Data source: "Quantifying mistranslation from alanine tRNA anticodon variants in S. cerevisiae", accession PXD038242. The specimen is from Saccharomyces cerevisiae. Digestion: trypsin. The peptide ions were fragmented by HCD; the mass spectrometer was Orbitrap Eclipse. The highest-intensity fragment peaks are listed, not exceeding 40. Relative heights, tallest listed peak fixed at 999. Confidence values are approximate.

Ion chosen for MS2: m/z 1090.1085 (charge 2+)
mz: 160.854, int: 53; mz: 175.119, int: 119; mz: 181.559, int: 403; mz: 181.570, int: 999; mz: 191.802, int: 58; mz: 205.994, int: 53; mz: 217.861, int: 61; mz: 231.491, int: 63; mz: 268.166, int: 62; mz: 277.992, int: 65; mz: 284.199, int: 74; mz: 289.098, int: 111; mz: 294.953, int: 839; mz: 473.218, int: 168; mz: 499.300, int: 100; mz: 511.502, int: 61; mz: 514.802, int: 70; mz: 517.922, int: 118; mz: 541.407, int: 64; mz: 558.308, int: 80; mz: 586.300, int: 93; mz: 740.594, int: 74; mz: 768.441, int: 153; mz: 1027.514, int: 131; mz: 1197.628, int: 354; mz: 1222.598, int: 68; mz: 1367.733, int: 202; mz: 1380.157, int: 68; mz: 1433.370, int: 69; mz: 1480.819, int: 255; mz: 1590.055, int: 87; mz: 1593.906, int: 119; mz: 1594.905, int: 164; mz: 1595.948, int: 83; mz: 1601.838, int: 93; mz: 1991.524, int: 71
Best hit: LAC[Carbamidomethyl]QLILK[Acetyl]GLSGDFK[Acetyl]YLR [0.40]
Peak identities: y1 = 175.12 | y5 = 768.44 | y8 = 1027.51 | y10 = 1197.63 | y11 = 1367.73 | y12 = 1480.82 | y13 = 1593.91 | b4 = 473.22 | b5 = 586.30 | a5 = 558.31 | y13 M+1 = 1594.91